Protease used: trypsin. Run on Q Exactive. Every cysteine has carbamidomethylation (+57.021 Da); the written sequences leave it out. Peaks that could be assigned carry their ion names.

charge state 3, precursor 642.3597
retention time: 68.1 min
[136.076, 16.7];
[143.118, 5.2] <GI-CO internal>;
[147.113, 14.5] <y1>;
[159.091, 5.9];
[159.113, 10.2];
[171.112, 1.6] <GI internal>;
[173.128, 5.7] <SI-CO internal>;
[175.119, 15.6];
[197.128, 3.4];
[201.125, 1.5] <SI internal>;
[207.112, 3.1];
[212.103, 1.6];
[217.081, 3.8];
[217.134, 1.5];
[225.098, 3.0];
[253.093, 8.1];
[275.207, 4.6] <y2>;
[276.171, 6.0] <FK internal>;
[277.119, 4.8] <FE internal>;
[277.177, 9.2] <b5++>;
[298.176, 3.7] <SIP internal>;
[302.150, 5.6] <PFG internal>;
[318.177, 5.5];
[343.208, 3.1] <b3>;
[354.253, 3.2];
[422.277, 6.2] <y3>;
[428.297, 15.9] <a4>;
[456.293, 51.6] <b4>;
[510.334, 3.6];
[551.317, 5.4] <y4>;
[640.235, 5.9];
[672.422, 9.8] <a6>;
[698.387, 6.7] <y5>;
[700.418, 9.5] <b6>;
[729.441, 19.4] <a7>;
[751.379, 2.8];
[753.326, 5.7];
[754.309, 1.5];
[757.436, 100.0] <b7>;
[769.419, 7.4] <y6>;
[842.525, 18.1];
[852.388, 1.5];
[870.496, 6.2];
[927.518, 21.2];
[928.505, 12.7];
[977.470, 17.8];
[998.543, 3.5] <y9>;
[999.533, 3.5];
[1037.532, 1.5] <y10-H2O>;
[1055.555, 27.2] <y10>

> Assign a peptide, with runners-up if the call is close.
RVSIPFGIGAGTAFEFKK
Match confidence: 0.99

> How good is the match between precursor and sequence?
The expected m/z is 642.3596, making the error +0.1 ppm.